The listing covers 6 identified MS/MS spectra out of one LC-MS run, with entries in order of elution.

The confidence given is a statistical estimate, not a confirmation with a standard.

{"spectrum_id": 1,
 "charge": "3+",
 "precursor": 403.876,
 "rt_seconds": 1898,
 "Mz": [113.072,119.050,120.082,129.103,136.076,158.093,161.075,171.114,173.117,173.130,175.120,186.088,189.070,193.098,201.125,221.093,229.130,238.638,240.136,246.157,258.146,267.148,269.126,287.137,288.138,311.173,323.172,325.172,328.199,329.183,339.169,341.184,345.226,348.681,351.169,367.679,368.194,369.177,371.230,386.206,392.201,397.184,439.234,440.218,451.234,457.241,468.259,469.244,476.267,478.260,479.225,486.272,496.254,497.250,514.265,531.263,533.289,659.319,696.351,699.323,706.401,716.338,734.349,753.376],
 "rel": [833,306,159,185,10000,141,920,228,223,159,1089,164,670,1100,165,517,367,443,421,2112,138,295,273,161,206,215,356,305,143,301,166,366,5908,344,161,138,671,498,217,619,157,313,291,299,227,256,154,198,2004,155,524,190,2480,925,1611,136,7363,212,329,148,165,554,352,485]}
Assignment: QGTVAGYGMVAR
How sure: near certain, 99%
Chemical formula: C51H84N16O16S; Share of listed intensity explained: 87%; Backbone bonds with an ion: 10 of 11
Marked peaks:
136.076,Imm-Y
158.093,a2
161.075,internal-GM-CO
171.114,internal-VA
173.117,y3++
173.130,internal-TV-CO
175.120,y1
186.088,b2
189.070,internal-GM
193.098,internal-GY-CO
201.125,internal-TV
221.093,internal-GY
229.130,y2-NH3
238.638,y4++
240.136,internal-GTV-H2O
246.157,y2
258.146,internal-GTV
267.148,y5++
269.126,b3-H2O
287.137,b3
288.138,internal-GMV
328.199,y3-NH3
329.183,internal-GTVA
345.226,y3
348.681,y6++
368.194,b4-H2O
369.177,b4-NH3
386.206,b4
439.234,b5-H2O
440.218,b5-NH3
457.241,b5
476.267,y4
486.272,a6
496.254,b6-H2O
514.265,b6
533.289,y5
659.319,b7-H2O
696.351,y6
716.338,b8-H2O
734.349,b8
753.376,y7

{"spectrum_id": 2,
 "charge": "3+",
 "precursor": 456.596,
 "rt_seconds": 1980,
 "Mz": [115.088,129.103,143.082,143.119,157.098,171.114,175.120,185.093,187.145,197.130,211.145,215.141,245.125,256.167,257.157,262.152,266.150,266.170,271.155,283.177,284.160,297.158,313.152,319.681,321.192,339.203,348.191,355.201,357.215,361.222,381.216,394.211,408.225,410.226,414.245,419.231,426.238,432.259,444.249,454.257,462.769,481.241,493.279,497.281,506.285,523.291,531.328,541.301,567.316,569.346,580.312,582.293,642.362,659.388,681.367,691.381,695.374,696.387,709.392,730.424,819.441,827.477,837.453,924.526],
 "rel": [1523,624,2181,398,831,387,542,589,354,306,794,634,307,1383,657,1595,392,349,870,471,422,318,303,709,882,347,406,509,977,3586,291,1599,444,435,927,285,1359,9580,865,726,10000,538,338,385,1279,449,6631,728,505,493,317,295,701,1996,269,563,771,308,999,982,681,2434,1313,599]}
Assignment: AALTSPPAQVAVSR
How sure: near certain, 99%
Chemical formula: C59H102N18O19; Share of listed intensity explained: 85%; Backbone bonds with an ion: 12 of 13
Marked peaks:
115.088,a2
143.082,b2
143.119,internal-VA-CO
157.098,internal-SP-CO
171.114,internal-VA
175.120,y1
185.093,internal-SP
187.145,internal-LT-CO
197.130,internal-LT-H2O
215.141,internal-LT
245.125,y2-NH3
256.167,b3
262.152,y2
266.150,internal-PPA
266.170,y5++
297.158,internal-PAQ
321.192,y6-H2O++
339.203,b4-H2O
357.215,b4
361.222,y3
394.211,internal-PPAQ
414.245,y8++
426.238,b5-H2O
432.259,y4
444.249,b5
454.257,y9-NH3++
462.769,y9++
493.279,internal-PPAQV
497.281,y10-H2O++
506.285,y10++
523.291,b6-H2O
531.328,y5
541.301,b6
642.362,y6-NH3
659.388,y6
691.381,b8-H2O
709.392,b8
730.424,y7
819.441,b9-H2O
827.477,y8
837.453,b9
924.526,y9

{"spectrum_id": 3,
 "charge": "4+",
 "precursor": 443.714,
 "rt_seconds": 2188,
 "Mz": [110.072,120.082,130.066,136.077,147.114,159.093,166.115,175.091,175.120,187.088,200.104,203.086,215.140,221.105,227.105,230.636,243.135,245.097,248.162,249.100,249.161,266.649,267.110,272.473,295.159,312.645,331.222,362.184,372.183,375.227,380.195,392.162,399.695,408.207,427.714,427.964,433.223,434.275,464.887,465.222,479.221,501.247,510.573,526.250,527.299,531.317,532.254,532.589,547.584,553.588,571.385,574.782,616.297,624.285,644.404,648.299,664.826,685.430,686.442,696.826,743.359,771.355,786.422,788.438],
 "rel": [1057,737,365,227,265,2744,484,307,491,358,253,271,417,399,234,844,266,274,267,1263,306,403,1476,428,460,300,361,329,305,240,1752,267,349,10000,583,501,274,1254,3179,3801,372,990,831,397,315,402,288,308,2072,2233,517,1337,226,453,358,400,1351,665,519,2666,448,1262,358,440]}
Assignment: LEHPM[+15.9949]FWPEEERR
How sure: near certain, 99%
Chemical formula: C79H114N22O23S; Share of listed intensity explained: 78%; Backbone bonds with an ion: 11 of 12
Marked peaks:
110.072,Imm-H
120.082,Imm-F
159.093,Imm-W
166.115,y2++
175.120,y1
215.140,a2
227.105,internal-PE
230.636,y3++
243.135,b2
245.097,internal-PM[+15.9949]
249.100,internal-EH-H2O
267.110,internal-EH
272.473,y6+++
295.159,y4++
312.645,b5++
331.222,y2
362.184,b3-H2O
380.195,b3
399.695,y6-NH3++
408.207,y6++
427.714,prec-CH4SO++++
427.964,prec-CH4SO++++ isotope
464.887,y10+++
465.222,y10+++ isotope
479.221,b7++
501.247,y7++
510.573,y11+++
553.588,y12+++
574.782,y8++
616.297,y9-CH4SO++
624.285,b5
648.299,y9++
664.826,y10-CH4SO++
696.826,y10++
743.359,a6
771.355,b6

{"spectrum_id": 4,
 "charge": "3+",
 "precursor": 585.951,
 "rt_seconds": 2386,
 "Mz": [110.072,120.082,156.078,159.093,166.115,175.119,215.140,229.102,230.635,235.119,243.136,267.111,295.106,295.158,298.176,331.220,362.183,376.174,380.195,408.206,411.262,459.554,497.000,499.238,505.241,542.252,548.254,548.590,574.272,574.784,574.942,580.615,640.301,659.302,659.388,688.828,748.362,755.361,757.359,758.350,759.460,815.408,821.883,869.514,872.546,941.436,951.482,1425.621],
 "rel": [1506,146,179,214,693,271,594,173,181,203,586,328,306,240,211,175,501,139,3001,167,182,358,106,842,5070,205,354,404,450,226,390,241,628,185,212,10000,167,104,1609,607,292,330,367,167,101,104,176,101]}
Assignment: LEHPMFWPEEERR
How sure: near certain, 99%
Chemical formula: C79H114N22O22S; Share of listed intensity explained: 86%; Backbone bonds with an ion: 11 of 12
Marked peaks:
110.072,Imm-H
120.082,Imm-F
159.093,Imm-W
166.115,y2++
175.119,y1
215.140,a2
229.102,internal-PM
230.635,y3++
235.119,internal-HP
243.136,b2
267.111,internal-EH
295.158,y4++
331.220,y2
362.183,b3-H2O
376.174,internal-PMF
380.195,b3
408.206,y6++
459.554,y10+++
505.241,y11+++
548.254,y12+++
548.590,y12+++ isotope
574.784,y8++
640.301,y9++
659.302,internal-PMFWP
688.828,y10++
748.362,y11-H2O++
755.361,b6
757.359,y11++
815.408,y6
821.883,y12++
941.436,b7
1425.621,b11

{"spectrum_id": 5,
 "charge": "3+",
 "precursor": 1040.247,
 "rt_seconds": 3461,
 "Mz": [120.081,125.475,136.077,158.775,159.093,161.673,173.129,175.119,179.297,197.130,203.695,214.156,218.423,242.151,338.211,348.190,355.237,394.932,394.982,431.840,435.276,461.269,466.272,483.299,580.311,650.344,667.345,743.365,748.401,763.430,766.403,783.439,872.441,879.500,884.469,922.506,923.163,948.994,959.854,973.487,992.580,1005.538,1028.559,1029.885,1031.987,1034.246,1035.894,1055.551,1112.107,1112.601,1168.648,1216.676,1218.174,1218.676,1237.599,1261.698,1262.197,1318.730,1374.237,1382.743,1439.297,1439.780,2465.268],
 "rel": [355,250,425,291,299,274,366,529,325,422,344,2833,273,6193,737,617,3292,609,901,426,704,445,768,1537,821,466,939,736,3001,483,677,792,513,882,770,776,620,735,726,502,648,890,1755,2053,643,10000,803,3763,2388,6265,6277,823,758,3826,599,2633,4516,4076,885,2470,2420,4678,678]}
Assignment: QLLQNSVLLTLQTYATDLKTDQGLLSNK
How sure: very likely, 90%
Chemical formula: C137H232N36O46; Share of listed intensity explained: 63%; Backbone bonds with an ion: 12 of 27
Marked peaks:
136.077,Imm-Y
214.156,a2
242.151,b2
338.211,b3-NH3
348.190,y3
355.237,b3
461.269,y4
466.272,b4-NH3
483.299,b4
580.311,b5-NH3
667.345,b6-NH3
766.403,b7-NH3
783.439,b7
879.500,b8-NH3
884.469,y16++
992.580,b9-NH3
1034.246,prec-H2O+++
1055.551,y19++
1112.107,y20++
1168.648,y21++
1216.676,y11
1218.174,y22++
1261.698,y23++
1262.197,y23++ isotope
1318.730,y24++
1374.237,y25-NH3++
1382.743,y25++
1439.297,y26++

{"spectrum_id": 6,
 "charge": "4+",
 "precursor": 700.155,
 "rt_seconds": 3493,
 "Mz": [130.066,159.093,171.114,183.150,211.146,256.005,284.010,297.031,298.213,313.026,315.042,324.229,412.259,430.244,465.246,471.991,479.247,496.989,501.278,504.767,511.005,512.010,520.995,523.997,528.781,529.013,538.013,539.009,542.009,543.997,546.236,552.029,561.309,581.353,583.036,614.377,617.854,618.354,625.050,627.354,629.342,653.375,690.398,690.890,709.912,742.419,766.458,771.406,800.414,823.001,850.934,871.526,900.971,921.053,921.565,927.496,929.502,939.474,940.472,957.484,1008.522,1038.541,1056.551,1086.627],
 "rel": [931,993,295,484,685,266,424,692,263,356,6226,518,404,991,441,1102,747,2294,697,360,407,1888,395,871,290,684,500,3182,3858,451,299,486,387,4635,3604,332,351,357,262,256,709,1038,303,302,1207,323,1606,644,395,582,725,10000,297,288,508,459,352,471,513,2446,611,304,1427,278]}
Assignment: VALQSQSGWVPLLLALLHELQAPASR
How sure: near certain, 99%
Chemical formula: C128H209N35O35; Share of listed intensity explained: 50%; Backbone bonds with an ion: 17 of 25
Marked peaks:
159.093,Imm-W
171.114,b2
183.150,internal-PL-CO
211.146,internal-PL
298.213,internal-LLA
324.229,internal-PLL
412.259,b4
430.244,y4
501.278,y5
504.767,y9++
561.309,y10++
581.353,y16+++
614.377,y17+++
617.854,y11++
618.354,y11++ isotope
627.354,b6
629.342,y6
653.375,y12++
709.912,y13++
742.419,y7
766.458,y14++
771.406,b8
823.001,y15++
871.526,y16++
921.053,y17++
939.474,b9-H2O
940.472,b9-NH3
957.484,b9
1008.522,y9
1038.541,b10-H2O
1056.551,b10

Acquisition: The sample was obtained from Homo sapiens. Enzymatic digestion was performed using trypsin. Fragmentation: HCD.